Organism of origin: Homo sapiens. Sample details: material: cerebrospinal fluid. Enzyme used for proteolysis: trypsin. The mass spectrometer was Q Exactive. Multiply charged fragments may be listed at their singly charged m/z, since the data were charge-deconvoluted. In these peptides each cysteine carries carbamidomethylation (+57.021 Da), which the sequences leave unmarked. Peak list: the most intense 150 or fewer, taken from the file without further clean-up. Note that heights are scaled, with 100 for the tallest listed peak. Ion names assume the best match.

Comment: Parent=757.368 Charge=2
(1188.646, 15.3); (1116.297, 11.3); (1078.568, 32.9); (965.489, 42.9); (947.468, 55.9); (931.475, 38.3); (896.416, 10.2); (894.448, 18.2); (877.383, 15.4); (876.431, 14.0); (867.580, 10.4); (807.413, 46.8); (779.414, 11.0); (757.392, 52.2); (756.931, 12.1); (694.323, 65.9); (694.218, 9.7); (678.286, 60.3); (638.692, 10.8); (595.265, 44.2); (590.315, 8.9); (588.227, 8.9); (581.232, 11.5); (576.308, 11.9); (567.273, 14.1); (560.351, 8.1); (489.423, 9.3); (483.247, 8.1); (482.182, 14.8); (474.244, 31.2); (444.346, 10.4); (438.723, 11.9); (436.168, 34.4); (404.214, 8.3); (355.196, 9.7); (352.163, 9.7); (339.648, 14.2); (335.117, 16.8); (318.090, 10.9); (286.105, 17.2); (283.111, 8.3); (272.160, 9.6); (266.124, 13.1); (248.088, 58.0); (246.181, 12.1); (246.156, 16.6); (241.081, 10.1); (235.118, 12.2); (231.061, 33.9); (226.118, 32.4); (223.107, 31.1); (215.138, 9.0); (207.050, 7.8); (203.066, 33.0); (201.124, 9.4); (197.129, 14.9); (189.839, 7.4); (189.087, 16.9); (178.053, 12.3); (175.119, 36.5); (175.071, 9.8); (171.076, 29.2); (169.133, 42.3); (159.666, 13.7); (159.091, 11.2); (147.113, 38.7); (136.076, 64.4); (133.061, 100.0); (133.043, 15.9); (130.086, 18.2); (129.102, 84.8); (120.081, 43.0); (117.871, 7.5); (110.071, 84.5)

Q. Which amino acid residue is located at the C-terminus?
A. N (asparagine).

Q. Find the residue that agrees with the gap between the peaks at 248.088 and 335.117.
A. A residue mass of 87.032, that of serine (S), matches the observed gap of 87.029.

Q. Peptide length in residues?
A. Number of residues: 14.

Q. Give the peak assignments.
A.
y1 133.061
y2 248.088
y3 335.117
y4 436.168
b4 482.182
b5 595.265
b6 694.323
b7 807.413
b7++ 404.214
b8 894.448
b9 965.489
b9++ 483.247
b10 1078.568
b11++ 590.315
y2-NH3 231.061
y3-NH3 318.090
y11-H2O++ 576.308
b8-H2O 876.431
b8-H2O++ 438.723
b9-H2O 947.468
b9-H2O++ 474.244
a1 133.043
a5 567.273
int(TS-H2O) 171.076
int(SD-CO) 175.071
int(TS) 189.087
int(LT-H2O) 197.129
int(LS) 201.124
int(SD) 203.066
int(LT) 215.138
int(PH) 235.118
int(LSA) 272.160
imm(H) 110.071

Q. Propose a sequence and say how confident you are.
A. CSPHLVLSALTSDN
Confidence: 0.99
Runners-up: nothing close